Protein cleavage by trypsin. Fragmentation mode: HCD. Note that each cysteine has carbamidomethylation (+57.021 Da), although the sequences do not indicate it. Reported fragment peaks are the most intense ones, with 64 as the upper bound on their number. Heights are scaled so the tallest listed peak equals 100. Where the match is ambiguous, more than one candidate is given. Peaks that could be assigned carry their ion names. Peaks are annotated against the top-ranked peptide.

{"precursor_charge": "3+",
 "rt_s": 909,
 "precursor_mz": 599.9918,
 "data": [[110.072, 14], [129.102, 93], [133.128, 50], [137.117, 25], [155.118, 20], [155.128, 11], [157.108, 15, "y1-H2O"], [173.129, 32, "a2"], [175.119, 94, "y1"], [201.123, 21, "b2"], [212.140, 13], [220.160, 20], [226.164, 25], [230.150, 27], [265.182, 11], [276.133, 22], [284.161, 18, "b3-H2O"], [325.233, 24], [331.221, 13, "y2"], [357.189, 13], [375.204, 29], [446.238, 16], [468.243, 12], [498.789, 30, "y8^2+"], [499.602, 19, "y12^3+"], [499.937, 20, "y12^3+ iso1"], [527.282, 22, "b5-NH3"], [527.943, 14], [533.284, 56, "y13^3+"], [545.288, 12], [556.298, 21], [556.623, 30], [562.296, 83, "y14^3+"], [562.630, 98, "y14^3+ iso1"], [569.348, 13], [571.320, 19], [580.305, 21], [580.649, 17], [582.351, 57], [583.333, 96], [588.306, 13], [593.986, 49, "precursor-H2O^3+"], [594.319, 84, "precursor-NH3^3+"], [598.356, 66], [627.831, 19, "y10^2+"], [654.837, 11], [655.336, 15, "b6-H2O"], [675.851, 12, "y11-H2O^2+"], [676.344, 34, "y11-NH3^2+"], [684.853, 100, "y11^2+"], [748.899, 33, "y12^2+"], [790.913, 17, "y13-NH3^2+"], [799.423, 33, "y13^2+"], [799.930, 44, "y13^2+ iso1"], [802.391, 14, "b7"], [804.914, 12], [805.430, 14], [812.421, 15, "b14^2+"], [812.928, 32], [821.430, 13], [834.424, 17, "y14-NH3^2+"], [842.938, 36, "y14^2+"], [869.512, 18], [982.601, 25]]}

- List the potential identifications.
  1) ISTKNEEPVRSPERR 99%